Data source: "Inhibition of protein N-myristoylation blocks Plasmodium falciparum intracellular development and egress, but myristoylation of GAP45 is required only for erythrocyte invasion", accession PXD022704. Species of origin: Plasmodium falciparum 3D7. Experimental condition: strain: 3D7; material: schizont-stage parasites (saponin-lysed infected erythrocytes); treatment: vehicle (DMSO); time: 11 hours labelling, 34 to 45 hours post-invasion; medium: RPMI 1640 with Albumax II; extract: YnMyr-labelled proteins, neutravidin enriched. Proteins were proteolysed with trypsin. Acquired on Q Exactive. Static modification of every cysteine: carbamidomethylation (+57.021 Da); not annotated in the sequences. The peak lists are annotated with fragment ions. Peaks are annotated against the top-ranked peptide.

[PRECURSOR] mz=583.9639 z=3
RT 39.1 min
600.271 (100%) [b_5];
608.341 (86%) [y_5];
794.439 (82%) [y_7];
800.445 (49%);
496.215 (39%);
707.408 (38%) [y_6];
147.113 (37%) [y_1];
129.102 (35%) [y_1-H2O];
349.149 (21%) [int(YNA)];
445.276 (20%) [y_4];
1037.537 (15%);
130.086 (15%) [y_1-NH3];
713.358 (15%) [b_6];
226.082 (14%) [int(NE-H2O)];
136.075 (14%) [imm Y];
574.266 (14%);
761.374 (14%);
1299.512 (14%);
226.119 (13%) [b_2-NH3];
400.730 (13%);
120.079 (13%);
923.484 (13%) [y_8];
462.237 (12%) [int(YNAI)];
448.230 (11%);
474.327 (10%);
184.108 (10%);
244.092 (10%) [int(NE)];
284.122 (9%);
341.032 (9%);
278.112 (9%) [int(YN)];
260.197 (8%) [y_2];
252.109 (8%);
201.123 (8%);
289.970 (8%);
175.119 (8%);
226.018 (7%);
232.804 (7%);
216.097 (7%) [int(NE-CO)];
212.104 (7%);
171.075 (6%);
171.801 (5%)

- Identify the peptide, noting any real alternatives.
  NKQNDINESVYNAIK (prob. 0.99)

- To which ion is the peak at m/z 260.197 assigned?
  The signal at m/z 260.197 is annotated y_2: the last 2 residues (IK), charge 1+.